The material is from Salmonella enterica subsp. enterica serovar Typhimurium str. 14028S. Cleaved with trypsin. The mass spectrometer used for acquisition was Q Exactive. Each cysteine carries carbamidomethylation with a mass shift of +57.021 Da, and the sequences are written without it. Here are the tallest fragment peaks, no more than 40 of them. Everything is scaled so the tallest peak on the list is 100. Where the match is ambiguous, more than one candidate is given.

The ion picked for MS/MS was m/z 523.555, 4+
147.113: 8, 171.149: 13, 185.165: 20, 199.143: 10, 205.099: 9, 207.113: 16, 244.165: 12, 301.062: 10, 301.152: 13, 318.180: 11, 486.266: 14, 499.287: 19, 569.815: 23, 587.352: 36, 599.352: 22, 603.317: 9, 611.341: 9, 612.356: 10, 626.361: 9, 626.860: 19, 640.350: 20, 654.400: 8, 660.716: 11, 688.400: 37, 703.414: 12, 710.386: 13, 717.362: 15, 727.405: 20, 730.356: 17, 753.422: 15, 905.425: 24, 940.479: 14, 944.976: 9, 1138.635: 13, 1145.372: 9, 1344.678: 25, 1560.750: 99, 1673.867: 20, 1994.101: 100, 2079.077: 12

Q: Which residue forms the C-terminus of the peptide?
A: K, that is, lysine.

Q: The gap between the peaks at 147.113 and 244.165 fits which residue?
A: Taking the difference yields 97.052, in agreement with proline (P), residue mass 97.053.

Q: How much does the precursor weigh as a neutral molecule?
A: M = (m/z − 1.00728) × 4 = 2090.191 Da.

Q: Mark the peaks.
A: 147.113 = y1 +K | 244.165 = y2 +P | 486.266 = y4 +QN | 599.352 = y5 +I | 727.405 = y6 +Q | 626.860 = y11++ | 199.143 = b2 +VV | 499.287 = b5 +GKD | 1138.635 = b11 | 569.815 = b11++ | 626.361 = b12++ +L | 710.386 = y6-NH3 | 171.149 = a2 | 301.152 = int. GKD

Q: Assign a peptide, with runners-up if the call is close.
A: VVGKDPRSDIALIQIQNPK (0.99)

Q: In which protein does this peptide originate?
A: Periplasmic serine endoprotease DegP (degP, P26982, Salmonella typhimurium), residues 154 to 172; number of other genes with the same peptide: 4.